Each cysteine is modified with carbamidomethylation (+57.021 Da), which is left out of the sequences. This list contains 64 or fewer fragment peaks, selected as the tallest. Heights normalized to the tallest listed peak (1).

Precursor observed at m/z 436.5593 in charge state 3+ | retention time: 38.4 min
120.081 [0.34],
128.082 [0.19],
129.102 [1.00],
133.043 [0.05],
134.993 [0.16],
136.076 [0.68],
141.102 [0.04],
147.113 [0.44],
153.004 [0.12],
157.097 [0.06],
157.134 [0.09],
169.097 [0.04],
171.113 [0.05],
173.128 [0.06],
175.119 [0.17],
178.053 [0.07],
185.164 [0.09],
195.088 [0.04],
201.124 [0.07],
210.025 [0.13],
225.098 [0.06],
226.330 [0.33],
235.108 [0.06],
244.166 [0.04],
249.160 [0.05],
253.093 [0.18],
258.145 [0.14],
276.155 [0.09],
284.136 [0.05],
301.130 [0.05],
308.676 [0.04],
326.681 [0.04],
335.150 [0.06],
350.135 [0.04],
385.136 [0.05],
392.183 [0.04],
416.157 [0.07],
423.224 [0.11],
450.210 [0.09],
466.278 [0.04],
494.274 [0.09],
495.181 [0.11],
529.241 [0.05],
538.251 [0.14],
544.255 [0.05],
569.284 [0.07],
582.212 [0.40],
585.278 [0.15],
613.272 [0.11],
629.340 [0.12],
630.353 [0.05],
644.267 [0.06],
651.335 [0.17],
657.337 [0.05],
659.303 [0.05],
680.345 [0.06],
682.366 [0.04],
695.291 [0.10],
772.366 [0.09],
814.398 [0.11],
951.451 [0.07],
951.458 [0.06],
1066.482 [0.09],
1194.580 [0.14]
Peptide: LKDHYLDFEK
Match confidence: 0.99
Next best: none found
PTMs: none
Formula: C61H90N14O18
Calculated mass: 1306.6558 Da
Precursor error: +0.2 ppm
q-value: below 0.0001
Protein: Pleckstrin and Sec7 domain containing 3 (Psd3, A0A8I5Y8H6)
Protein positions: 1217-1226
Species: Rattus norvegicus
Fragment ions:
120.081 [0.34] (Imm-F),
128.082 [0.19] (?),
129.102 [1.00] (y1-H2O),
133.043 [0.05] (?),
134.993 [0.16] (?),
136.076 [0.68] (Imm-Y),
141.102 [0.04] (?),
147.113 [0.44] (y1),
153.004 [0.12] (?),
157.097 [0.06] (?),
157.134 [0.09] (?),
169.097 [0.04] (?),
171.113 [0.05] (?),
173.128 [0.06] (?),
175.119 [0.17] (?),
178.053 [0.07] (?),
185.164 [0.09] (?),
195.088 [0.04] (?),
201.124 [0.07] (?),
210.025 [0.13] (?),
225.098 [0.06] (?),
226.330 [0.33] (?),
235.108 [0.06] (?),
244.166 [0.04] (?),
249.160 [0.05] (?),
253.093 [0.18] (?),
258.145 [0.14] (y2-H2O),
276.155 [0.09] (y2),
284.136 [0.05] (?),
301.130 [0.05] (?),
308.676 [0.04] (?),
326.681 [0.04] (?),
335.150 [0.06] (?),
350.135 [0.04] (?),
385.136 [0.05] (?),
392.183 [0.04] (internal YLD),
416.157 [0.07] (internal DHY),
423.224 [0.11] (y3),
450.210 [0.09] (?),
466.278 [0.04] (a4),
494.274 [0.09] (b4),
495.181 [0.11] (?),
529.241 [0.05] (internal DHYL),
538.251 [0.14] (y4),
544.255 [0.05] (internal KDHY),
569.284 [0.07] (?),
582.212 [0.40] (?),
585.278 [0.15] (?),
613.272 [0.11] (?),
629.340 [0.12] (a5),
630.353 [0.05] (?),
644.267 [0.06] (?),
651.335 [0.17] (y5),
657.337 [0.05] (b5),
659.303 [0.05] (?),
680.345 [0.06] (?),
682.366 [0.04] (?),
695.291 [0.10] (?),
772.366 [0.09] (?),
814.398 [0.11] (y6),
951.451 [0.07] (?),
951.458 [0.06] (y7),
1066.482 [0.09] (y8),
1194.580 [0.14] (y9)

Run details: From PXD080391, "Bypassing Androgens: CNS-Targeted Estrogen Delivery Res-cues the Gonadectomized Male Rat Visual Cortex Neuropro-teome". Origin (species): Rattus norvegicus. Conditions of this sample: strain: Brown Norway; material: visual cortex. Digestion enzyme: trypsin. Instrument used: Orbitrap Exploris 480.